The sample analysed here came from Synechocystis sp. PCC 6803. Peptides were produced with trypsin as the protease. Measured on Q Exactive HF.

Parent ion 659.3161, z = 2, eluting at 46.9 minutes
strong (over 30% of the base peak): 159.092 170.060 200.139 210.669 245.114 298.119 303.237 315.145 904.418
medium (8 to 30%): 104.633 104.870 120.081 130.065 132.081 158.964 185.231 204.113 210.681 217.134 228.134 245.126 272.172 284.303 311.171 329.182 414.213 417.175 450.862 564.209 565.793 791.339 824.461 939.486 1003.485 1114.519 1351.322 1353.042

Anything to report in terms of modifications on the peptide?
Yes, list oxidation on M7.

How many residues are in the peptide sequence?
It has 11 residues.

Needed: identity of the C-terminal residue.
Serine [S].

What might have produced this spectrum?
WQVINIM(ox)SHSS
Confidence: 0.99
Could also be: -

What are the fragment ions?
417.175 -> y4; 564.209 -> y5; 791.339 -> y7; 904.418 -> y8; 1003.485 -> y9; 315.145 -> b2; 414.213 -> b3; 939.486 -> y9-CH4SO; 1114.519 -> y10-NH3; 298.119 -> b2-NH3; 159.092 -> imm(W)

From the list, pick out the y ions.
y4, y5, y7, y8 and y9.

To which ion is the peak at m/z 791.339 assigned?
m/z 791.339 is identified as y7, representing the last 7 residues (NIMSHSS), charge 1+.

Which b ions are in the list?
b2 and b3.

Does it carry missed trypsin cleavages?
None present.